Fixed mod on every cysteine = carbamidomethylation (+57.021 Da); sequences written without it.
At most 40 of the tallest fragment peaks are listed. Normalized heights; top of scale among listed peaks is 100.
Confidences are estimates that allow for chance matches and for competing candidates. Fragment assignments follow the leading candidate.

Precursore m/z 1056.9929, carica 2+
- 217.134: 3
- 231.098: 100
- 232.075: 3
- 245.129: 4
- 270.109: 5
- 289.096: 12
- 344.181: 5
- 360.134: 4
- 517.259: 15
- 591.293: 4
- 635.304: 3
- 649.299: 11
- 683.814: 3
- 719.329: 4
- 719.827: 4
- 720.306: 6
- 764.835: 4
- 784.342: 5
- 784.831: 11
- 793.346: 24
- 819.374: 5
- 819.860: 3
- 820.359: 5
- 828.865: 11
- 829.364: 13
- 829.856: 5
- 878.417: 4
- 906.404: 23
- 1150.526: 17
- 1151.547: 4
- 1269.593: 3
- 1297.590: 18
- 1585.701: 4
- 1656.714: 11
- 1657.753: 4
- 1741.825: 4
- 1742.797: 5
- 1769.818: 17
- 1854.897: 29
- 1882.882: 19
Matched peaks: 217.134 int(PF-CO); 231.098 y2; 232.075 int(CA); 245.129 int(PF); 289.096 int(CAG); 344.181 y3; 360.134 int(CAGA); 591.293 b5; 649.299 b11²⁺; 720.306 b12-H2O²⁺; 764.835 b13²⁺; 784.342 b14-H2O²⁺; 784.831 b14-NH3²⁺; 793.346 b14²⁺; 819.374 b7; 819.860 b15-H2O²⁺; 820.359 b15-NH3²⁺; 828.865 b15²⁺; 829.364 b15²⁺+i; 878.417 a8; 906.404 b8; 1150.526 b10; 1269.593 a11; 1297.590 b11; 1585.701 b14; 1656.714 b15; 1769.818 b16; 1854.897 a17; 1882.882 b17
Likeliest peptide: RTFGENNSPFFCAGALIPD
Probability correct: 0.99
Not ruled out: none close
Modifications: only the fixed ones | Chemical formula: C94H137N25O29S | Monoisotopic mass: 2111.9735 Da | Precursor error: -1.1 ppm | Source protein: Adventurous gliding motility protein AgmO (agmO, Q1D9B6) | Protein positions: 166-184 | Measured neutral mass: 2111.971 Da | Order not fixed by the main ion series: R1-E5, P9-F10, C12-A13, P18-D19

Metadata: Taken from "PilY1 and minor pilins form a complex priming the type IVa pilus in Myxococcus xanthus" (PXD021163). Source organism: Myxococcus xanthus DK 1622. The sample: strain: DK1622 derivative. Digest: trypsin. Spectrometer: Q Exactive.